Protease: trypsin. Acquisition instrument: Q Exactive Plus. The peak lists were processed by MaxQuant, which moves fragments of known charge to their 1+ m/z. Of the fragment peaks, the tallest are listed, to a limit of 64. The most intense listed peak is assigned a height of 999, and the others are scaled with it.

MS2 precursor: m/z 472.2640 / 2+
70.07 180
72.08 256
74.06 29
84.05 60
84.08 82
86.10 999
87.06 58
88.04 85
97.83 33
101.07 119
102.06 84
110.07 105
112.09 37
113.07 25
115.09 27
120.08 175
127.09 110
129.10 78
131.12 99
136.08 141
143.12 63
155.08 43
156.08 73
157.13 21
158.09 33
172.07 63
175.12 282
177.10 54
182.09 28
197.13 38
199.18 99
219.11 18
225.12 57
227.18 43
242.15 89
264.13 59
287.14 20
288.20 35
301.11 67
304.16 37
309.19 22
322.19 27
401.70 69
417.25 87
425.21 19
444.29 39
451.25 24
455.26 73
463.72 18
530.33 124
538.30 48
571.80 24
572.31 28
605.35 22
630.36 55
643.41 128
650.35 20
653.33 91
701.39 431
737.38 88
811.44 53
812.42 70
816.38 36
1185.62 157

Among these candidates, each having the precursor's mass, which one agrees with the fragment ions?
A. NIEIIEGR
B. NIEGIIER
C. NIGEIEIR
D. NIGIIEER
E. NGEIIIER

(E)

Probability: 0.99
Fragment matches: imm(E-18) (84.05), imm(L/I) (86.10), a1 (87.06), imm(E) (102.06), imm(R-17) (112.09), y1-17 (158.09), b2 (172.07), y1 (175.12), y2-17 (287.14), b3 (301.11), y2 (304.16), y3 (417.25), y4 (530.33), y5 (643.41)